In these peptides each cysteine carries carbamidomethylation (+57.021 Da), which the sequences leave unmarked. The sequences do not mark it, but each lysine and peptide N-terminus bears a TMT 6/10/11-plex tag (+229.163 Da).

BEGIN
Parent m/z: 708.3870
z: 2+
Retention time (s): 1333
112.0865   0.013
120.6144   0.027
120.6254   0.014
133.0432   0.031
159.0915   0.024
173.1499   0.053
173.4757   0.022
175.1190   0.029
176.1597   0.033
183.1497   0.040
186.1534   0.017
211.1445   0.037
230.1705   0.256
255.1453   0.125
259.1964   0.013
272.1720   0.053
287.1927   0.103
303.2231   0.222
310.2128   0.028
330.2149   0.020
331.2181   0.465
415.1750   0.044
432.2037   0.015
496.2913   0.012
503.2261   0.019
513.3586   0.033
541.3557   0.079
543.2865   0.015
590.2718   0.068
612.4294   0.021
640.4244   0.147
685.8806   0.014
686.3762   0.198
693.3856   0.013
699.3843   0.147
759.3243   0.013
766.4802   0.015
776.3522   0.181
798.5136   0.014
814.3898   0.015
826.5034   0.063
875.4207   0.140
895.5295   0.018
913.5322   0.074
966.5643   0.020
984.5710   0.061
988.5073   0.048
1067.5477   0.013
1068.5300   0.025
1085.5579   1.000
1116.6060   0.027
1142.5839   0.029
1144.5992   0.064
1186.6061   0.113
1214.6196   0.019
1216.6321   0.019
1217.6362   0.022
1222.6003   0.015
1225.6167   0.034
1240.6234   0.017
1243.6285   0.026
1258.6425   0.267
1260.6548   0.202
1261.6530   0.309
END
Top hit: TPIVWSACPR
Confidence: high
Modifications: only the fixed ones
Chemical formula: C61[13C]4H103N16[15N]O16S
Error: +0.0 ppm
Share of listed intensity explained: 69%
Protein match: Pherophorin domain-containing protein (CHLRE_01g047265v5, A0A2K3E7T6)
Location: 450-459
Species: Chlamydomonas reinhardtii
Order not fixed by the main ion series: none
What each peak is: y9 at 1085.5579, b1 at 331.2181, cleaved tag at 230.1705, a1 at 303.2231, y6 at 776.3522, b4 at 640.4244, prec-H2O 2+ at 699.3843, y7 at 875.4207, y2-NH3 at 255.1453, b3 at 541.3557, b6 at 913.5322, y5 at 590.2718, b8 at 1144.5992, b5 at 826.5034, b7 at 984.5710, y2 at 272.1720, y8 at 988.5073, y3-NH3 at 415.1750, int. PI-CO at 183.1497, int. PI at 211.1445, a3 at 513.3586, imm(C(cam)) at 133.0432, y1 at 175.1190, int. PIV at 310.2128, a8 at 1116.6060, y9-NH3 at 1068.5300, imm(W) at 159.0915, a4 at 612.4294, b7-H2O at 966.5643, b6-H2O at 895.5295, y9 2+ at 543.2865, y3 at 432.2037, a5 at 798.5136, y6-NH3 at 759.3243, imm(R-NH3) at 112.0865, y9-H2O at 1067.5477, int. PIVW at 496.2913

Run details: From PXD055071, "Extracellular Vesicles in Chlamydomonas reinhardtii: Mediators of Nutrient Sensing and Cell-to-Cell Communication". The sample comes from Chlamydomonas reinhardtii. Conditions of this sample: material: extracellular vesicles from culture medium. The digest was prepared with trypsin. Instrument and fragmentation method: Orbitrap Fusion, HCD.